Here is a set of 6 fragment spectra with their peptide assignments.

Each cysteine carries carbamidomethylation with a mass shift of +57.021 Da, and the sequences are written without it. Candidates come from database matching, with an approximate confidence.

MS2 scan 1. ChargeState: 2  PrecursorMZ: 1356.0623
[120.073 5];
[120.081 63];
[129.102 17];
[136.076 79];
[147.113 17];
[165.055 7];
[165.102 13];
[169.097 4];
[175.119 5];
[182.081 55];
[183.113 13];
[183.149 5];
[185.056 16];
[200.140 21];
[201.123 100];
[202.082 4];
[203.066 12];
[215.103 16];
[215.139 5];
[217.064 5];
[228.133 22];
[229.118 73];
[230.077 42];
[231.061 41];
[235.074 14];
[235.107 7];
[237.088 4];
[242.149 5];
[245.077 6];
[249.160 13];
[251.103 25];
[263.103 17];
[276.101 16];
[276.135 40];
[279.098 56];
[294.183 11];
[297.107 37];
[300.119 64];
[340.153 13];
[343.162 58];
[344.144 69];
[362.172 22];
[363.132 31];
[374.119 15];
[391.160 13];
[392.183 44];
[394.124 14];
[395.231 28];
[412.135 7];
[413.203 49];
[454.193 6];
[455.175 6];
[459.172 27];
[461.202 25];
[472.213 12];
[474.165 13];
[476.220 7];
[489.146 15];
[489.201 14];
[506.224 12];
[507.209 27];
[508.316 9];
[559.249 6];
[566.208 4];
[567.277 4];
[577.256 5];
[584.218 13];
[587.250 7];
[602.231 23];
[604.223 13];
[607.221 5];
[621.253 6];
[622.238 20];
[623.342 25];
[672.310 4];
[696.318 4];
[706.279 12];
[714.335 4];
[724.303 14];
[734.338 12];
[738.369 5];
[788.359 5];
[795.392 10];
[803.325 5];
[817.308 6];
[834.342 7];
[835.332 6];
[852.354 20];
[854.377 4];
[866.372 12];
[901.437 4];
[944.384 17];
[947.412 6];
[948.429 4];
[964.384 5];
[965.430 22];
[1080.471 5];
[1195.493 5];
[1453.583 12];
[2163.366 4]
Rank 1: VDFQSM[Oxidation]QLDDEEIDNLYDIDDY
Reliability: near certain
Alternative assignments: none
Mods: oxidation on M6; Calculated mass: 2710.1116 Da; Intensity explained: 45%; Order taken from the database: V1-D2, Q4-S5, I13-I19
Ion assignments: Imm-Y = 136.076, int(LDD) = 344.144, Imm-F = 120.081, int(IDN) = 343.162, y2-18 = 279.098, y1 = 182.081, int(LYD) = 392.183, y2 = 297.107, int(QSM[Oxidation]) = 363.132, y4-18 = 507.209, int(DIDD) = 459.172, b3 = 362.172, b8 = 965.430, b7 = 852.354, y5-18 = 622.238, b2 = 215.103, int(DEE) = 374.119, int(DDEE) = 489.146, b6 = 724.303, y3-18 = 394.124, int(DFQ) = 391.160, b6-18 = 706.279, b4-18 = 472.213, b12 = 1453.583, int(DNLY) = 506.224, b7-18 = 834.342, y3 = 412.135, int(SM[Oxidation]QL) = 476.220, b7-17 = 835.332, b8-18 = 947.412, b5-18 = 559.249, b7-64 = 788.359, b9 = 1080.471, b5 = 577.256, b10 = 1195.493, b8-64 = 901.437, b8-17 = 948.429

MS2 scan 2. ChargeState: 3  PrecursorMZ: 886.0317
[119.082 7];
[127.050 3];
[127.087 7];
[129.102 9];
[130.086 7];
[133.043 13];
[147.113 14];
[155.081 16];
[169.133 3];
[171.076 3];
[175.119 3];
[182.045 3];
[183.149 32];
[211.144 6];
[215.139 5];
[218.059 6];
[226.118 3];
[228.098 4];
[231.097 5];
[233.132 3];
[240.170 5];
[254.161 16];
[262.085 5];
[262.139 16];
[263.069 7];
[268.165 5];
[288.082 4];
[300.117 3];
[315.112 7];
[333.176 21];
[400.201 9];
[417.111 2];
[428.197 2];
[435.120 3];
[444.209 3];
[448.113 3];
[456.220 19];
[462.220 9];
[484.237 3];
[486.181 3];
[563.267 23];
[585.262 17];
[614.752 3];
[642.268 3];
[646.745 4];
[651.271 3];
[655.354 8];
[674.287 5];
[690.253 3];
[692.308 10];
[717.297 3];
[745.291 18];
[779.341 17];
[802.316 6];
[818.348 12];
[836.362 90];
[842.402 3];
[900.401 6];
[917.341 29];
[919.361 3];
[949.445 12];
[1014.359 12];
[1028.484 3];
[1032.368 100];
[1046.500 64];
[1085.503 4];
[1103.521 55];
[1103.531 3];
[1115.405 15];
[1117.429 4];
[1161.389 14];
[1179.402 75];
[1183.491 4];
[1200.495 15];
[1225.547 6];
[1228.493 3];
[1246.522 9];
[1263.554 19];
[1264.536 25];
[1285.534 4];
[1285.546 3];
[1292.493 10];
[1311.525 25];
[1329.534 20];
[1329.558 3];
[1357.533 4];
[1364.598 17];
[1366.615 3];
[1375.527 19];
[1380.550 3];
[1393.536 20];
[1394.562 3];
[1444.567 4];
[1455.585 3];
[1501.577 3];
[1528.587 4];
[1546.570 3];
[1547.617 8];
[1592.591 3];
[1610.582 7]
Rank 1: RPSDECGDDM[Oxidation]LTCGPIGSETEADK
Reliability: near certain
Alternative assignments: none
Mods: oxidation on M10; Calculated mass: 2655.0735 Da; Intensity explained: 81%; Order taken from the database: R1-P2, S3-D4
Ion assignments: b9 = 1032.368, y8 = 836.362, b10 = 1179.402, y10 = 1046.500, y11 = 1103.521, int(PI-28) = 183.149, b8 = 917.341, y5 = 563.267, y3 = 333.176, b12-64 = 1329.534, b12 = 1393.536, b12-18 = 1375.527, y12 = 1263.554, b4 = 456.220, b6 = 745.291, y7 = 779.341, b5 = 585.262, y13 = 1364.598, y2 = 262.139, int(GP) = 155.081, b2 = 254.161, b10-64 = 1115.405, y1 = 147.113, b10-18 = 1161.389, Imm-C(cam) = 133.043, y9 = 949.445, y8-18 = 818.348, b9-18 = 1014.359, b11 = 1292.493, y6 = 692.308, y1-18 = 129.102, y4 = 462.220, y12-17 = 1246.522, int(CGP) = 315.112, int(DM[Oxidation]) = 263.069, y1-17 = 130.086, int(GP-28) = 127.087, b14 = 1610.582, int(CG) = 218.059, int(PI) = 211.144, b7 = 802.316, int(GPI) = 268.165, int(TC) = 262.085, int(LT) = 215.139, int(ET) = 231.097, int(GDD) = 288.082, b11^2 = 646.745, y11-18 = 1085.503, y10-18 = 1028.484, b11-64 = 1228.493, int(GDDM[Oxidation]) = 435.120, int(PSD) = 300.117, int(CGDD) = 448.113, a6 = 717.297, y4-18 = 444.209, int(PIGSE) = 484.237, int(CGPI) = 428.197

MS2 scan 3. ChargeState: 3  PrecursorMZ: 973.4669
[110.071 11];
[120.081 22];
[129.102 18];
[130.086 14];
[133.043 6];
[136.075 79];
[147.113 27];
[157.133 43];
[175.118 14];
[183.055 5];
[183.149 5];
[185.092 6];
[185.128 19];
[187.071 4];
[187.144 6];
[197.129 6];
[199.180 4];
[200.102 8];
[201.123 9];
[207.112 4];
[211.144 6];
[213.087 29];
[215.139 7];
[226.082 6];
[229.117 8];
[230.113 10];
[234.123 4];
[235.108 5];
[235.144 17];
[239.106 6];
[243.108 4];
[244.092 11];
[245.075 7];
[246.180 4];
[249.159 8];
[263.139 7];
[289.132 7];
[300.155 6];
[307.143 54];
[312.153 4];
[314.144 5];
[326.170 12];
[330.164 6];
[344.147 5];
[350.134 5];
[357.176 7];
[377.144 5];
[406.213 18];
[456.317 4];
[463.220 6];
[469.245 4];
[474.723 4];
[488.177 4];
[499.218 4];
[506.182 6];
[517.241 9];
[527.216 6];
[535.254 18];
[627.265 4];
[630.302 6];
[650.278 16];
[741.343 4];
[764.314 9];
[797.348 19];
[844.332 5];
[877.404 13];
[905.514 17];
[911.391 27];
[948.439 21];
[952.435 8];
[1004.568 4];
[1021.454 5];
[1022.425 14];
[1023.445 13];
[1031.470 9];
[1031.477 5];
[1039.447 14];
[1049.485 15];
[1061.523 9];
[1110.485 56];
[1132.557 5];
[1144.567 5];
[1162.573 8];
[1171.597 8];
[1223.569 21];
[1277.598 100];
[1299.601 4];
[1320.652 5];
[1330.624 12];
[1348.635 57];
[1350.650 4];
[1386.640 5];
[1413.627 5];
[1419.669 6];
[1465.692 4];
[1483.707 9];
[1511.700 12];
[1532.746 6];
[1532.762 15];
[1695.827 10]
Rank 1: ALPDLGEDHLATLDAYIAQNFDEVCK
Reliability: very likely
Alternative assignments: ALPDLGEDHLATDLAYIAQNFDEVCK (long shot)
The order of two neighbouring residues is in doubt.
Mods: only the fixed ones; Calculated mass: 2917.3804 Da; Intensity explained: 61%; Order taken from the database: A1-L2, P3-H9, T12-A15
Ion assignments (best match): Imm-Y = 136.075, y9 = 1110.485, y2 = 307.143, a2 = 157.133, int(PD) = 213.087, y1 = 147.113, y7 = 911.391, Imm-F = 120.081, y10 = 1223.569, b9 = 948.439, b2 = 185.128, y6 = 797.348, y3 = 406.213, y4 = 535.254, y1-18 = 129.102, y5 = 650.278, b15 = 1532.762, y8 = 1039.447, y1-17 = 130.086, y8-17 = 1022.425, int(LPD) = 326.170, Imm-H = 110.071, b16 = 1695.827, y4-18 = 517.241, int(DL-28) = 201.123, b10 = 1061.523, int(AQ) = 200.102, int(DL) = 229.117, int(TL) = 215.139, int(ED) = 245.075, y2-18 = 289.132, int(LGE) = 300.155, int(TLD) = 330.164, int(PD-28) = 185.092, int(LDAY) = 463.220, int(TL-28) = 187.144, int(TL-18) = 197.129, Imm-C(cam) = 133.043, int(LP) = 211.144, int(AQN) = 314.144, int(DAY) = 350.134, b11 = 1132.557, int(DEV) = 344.147, y11 = 1386.640, int(AY) = 235.108, int(LP-28) = 183.149, int(NFD) = 377.144, b9^2 = 474.723, int(GE) = 187.071, int(TLD-18) = 312.153, int(AY-28) = 207.112, int(QN) = 243.108, int(PDLGED) = 627.265

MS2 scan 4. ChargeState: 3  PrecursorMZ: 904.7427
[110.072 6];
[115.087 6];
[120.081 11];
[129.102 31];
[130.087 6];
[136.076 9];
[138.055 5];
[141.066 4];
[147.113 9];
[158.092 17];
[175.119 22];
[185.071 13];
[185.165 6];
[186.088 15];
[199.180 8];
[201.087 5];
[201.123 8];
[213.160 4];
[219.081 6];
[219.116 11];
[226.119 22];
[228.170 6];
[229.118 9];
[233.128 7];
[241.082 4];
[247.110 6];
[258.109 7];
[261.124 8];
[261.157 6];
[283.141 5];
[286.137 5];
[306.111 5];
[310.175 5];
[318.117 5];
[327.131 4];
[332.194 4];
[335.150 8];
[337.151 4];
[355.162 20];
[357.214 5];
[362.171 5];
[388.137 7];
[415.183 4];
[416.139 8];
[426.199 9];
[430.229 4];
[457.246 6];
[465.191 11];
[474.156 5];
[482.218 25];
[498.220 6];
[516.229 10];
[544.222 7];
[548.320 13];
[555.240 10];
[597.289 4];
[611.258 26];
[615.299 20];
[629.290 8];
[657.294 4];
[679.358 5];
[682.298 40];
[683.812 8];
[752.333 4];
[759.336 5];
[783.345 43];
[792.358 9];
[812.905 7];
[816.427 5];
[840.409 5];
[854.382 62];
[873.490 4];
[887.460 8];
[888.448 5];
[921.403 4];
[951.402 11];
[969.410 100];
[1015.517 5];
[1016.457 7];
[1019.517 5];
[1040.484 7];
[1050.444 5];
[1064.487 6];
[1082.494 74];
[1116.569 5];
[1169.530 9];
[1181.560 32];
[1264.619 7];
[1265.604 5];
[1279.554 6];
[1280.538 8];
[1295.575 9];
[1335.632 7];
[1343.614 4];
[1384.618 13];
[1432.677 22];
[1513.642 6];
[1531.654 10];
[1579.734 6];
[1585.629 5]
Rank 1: VKEEEPQEAEGSAM[Oxidation]VLDATAEFCR
Reliability: near certain
Alternative assignments: none
Mods: oxidation on M14; Calculated mass: 2711.2055 Da; Intensity explained: 67%; Order taken from the database: V1-K2, P6-Q7, E8-A9, G11-S12
Ion assignments: y8 = 969.410, y9 = 1082.494, y7 = 854.382, y6 = 783.345, y5 = 682.298, y10 = 1181.560, y4 = 611.258, y3 = 482.218, int(PQ) = 226.119, y1 = 175.119, int(EPQ) = 355.162, b5 = 615.299, y1-17 = 158.092, b13 = 1384.618, Imm-F = 120.081, int(M[Oxidation]V-28) = 219.116, y3-17 = 465.191, y8-18 = 951.402, int(PQEAE) = 555.240, b14 = 1531.654, int(KEEE) = 516.229, b10 = 1169.530, int(LD) = 229.118, int(PQEA) = 426.199, b12-18 = 1295.575, b13-18^2 = 683.812, int(LD-28) = 201.123, y2 = 335.150, int(EEE) = 388.137, b9 = 1040.484, int(QE) = 258.109, y12-64 = 1335.632, int(AM[Oxidation]) = 219.081, int(VL-28) = 185.165, y9-18 = 1064.487, b14-18 = 1513.642, int(M[Oxidation]V) = 247.110, b2 = 228.170, b7 = 840.409, int(EA) = 201.087, b3 = 357.214, int(SAM[Oxidation]) = 306.111, b17-17^2 = 921.403, b5-18 = 597.289, int(VL) = 213.160, int(EPQ-18) = 337.151, b12^2 = 657.294

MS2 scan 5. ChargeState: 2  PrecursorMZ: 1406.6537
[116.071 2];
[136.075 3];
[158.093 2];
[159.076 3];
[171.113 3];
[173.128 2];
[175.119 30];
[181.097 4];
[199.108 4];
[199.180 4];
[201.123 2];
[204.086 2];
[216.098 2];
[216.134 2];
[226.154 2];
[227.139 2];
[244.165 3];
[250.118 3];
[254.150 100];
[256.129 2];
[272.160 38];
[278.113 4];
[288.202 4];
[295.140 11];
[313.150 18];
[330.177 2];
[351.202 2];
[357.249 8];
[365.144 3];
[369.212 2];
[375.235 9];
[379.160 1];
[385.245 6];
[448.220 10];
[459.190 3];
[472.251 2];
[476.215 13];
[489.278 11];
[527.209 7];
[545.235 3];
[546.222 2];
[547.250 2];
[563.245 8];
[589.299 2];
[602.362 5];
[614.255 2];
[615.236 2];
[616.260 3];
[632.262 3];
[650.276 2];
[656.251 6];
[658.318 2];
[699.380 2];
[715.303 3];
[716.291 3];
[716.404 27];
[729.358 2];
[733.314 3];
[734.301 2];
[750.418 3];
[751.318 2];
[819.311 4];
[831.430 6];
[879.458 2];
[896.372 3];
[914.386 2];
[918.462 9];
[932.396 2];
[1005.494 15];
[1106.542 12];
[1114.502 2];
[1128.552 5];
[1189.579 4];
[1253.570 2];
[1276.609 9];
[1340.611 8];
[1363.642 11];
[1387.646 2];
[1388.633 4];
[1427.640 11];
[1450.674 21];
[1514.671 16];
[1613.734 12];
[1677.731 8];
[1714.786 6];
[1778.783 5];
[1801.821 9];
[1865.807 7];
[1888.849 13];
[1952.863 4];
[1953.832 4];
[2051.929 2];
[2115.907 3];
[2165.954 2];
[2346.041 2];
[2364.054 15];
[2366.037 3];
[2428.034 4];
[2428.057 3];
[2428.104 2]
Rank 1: ASIIPTNYSSTYSSSM[Oxidation]TSSDNLNSIR
Reliability: near certain
Alternative assignments: none
Mods: oxidation on M16; Calculated mass: 2811.2869 Da; Intensity explained: 81%; Order taken from the database: A1-S2, P5-N7
Ion assignments: b3-18 = 254.150, b3 = 272.160, y1 = 175.119, y6 = 716.404, y14-64 = 1450.674, int(PTN) = 313.150, y14 = 1514.671, y9 = 1005.494, y22-64 = 2364.054, y18-64 = 1888.849, int(PTNY) = 476.215, y15-64 = 1613.734, y10 = 1106.542, y13-64 = 1363.642, y4 = 489.278, int(PTN-18) = 295.140, y13 = 1427.640, y17-64 = 1801.821, y8 = 918.462, y12-64 = 1276.609, y3 = 375.235, a4 = 357.249, y15 = 1677.731, y12 = 1340.611, int(PTNYS) = 563.245, y17 = 1865.807, y16-64 = 1714.786, y7 = 831.430, b4 = 385.245, y16 = 1778.783, y5 = 602.362, int(PT) = 199.108, y18 = 1952.863, y11-64 = 1189.579, y2 = 288.202, int(PT-18) = 181.097, int(NY) = 278.113, y22 = 2428.057, int(NYS) = 365.144, b2 = 159.076, Imm-Y = 136.075, int(PT-28) = 171.113, int(NY-28) = 250.118, y19 = 2115.907, a3 = 244.165, y11 = 1253.570, y6-17 = 699.380, int(SI) = 201.123, int(TN) = 216.098, y1-17 = 158.093, int(PTNYSS) = 650.276, y4-17 = 472.251, int(SI-28) = 173.128, y20-64 = 2165.954, int(TNY) = 379.160

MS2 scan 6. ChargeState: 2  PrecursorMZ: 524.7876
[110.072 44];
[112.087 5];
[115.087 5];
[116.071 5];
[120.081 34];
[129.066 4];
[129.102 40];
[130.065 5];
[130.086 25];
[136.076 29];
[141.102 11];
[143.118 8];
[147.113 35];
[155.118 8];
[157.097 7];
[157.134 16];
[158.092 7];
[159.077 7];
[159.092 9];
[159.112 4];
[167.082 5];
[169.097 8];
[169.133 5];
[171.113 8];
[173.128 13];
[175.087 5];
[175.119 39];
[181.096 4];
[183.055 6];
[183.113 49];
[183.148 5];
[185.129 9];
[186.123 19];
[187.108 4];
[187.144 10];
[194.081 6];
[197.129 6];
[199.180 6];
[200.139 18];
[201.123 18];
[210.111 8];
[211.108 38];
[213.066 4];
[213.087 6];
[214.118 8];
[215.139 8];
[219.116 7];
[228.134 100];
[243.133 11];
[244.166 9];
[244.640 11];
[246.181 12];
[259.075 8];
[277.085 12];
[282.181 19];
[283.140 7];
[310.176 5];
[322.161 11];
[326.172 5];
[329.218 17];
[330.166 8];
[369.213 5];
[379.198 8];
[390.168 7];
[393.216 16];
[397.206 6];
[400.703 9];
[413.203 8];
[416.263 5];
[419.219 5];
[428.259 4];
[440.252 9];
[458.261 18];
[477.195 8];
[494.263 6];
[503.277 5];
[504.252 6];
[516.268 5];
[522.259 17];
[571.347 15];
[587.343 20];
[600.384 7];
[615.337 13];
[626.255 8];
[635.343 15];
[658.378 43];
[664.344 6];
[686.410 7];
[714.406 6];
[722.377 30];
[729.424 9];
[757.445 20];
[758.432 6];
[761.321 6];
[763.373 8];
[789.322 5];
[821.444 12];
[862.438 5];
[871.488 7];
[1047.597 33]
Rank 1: LNVSIEM[Oxidation]VK
Reliability: near certain
Alternative assignments: none
Mods: oxidation on M7; Calculated mass: 1047.5634 Da; Intensity explained: 39%; Order taken from the database: L1-N2
Ion assignments: b2 = 228.134, y6-64 = 658.378, y1-18 = 129.102, b2-17 = 211.108, y1 = 147.113, y6 = 722.377, y1-17 = 130.086, y7-64 = 757.445, a2 = 200.139, y4-64 = 458.261, y4 = 522.259, y3-64 = 329.218, y3 = 393.216, y5 = 635.343, y5-64 = 571.347, y2 = 246.181, y7 = 821.444, int(SIE) = 330.166, int(IEM[Oxidation]) = 390.168, y8-64 = 871.488, b4-17 = 397.206, y4-18 = 504.252, b3-17 = 310.176

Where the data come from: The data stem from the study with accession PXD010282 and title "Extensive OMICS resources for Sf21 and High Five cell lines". Species in the dataset: Spodoptera frugiperda and Trichoplusia ni. Digest: trypsin. Multiply charged fragments may be listed at their singly charged m/z, since the data were charge-deconvoluted.